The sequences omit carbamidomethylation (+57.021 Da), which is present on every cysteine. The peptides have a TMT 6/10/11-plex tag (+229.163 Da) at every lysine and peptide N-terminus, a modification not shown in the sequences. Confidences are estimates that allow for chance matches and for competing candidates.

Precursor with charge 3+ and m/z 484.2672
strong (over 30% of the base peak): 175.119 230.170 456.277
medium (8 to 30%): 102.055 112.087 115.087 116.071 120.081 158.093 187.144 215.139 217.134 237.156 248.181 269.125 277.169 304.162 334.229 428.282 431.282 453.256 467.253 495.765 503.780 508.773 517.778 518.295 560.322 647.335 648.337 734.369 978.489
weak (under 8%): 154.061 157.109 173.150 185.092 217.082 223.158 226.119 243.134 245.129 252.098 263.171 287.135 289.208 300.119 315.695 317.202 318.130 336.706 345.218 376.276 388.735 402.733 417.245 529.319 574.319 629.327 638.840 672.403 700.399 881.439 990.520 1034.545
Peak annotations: y1 175.119; y2 304.162; y3 417.245; y4 518.295; y5 647.335; y6 734.369; y7 881.439; y8 978.489; b1 317.202; b2++ 237.156; b5++ 402.733; b6++ 467.253; b7 1034.545; b7++ 517.778; b8++ 574.319; b9++ 638.840; y1-H2O 157.109; y1-NH3 158.093; y2-NH3 287.135; y5-H2O 629.327; b2-NH3 456.277; b3-NH3++ 277.169; b4-NH3 700.399; b7-H2O++ 508.773; a1 289.208; int. TL-CO 187.144; int. TL 215.139; int. SE 217.082; int. PF-CO 217.134; int. LE 243.134; int. PF 245.129; int. SET-H2O 300.119; int. SET 318.130; imm E 102.055; imm R-NH3 112.087; imm F 120.081; intact tag 230.170
Assignment: SRPFSETLER (high, 99%)
Molecular formula: C60[13C]4H104N17[15N]O20 | Calculated monoisotopic mass: 1449.7779 Da | Precursor mass error: +1.3 ppm | Matched intensity: 69% | Backbone bonds with an ion: 9 of 9 | Organism: Emiliania huxleyi | Precursor neutral mass: 1449.780 Da

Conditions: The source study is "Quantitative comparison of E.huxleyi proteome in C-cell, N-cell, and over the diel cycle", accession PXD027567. Organism: Emiliania huxleyi. Peptides were produced with trypsin as the protease. The measurements used Q Exactive HF as the mass spectrometer and HCD for fragmentation.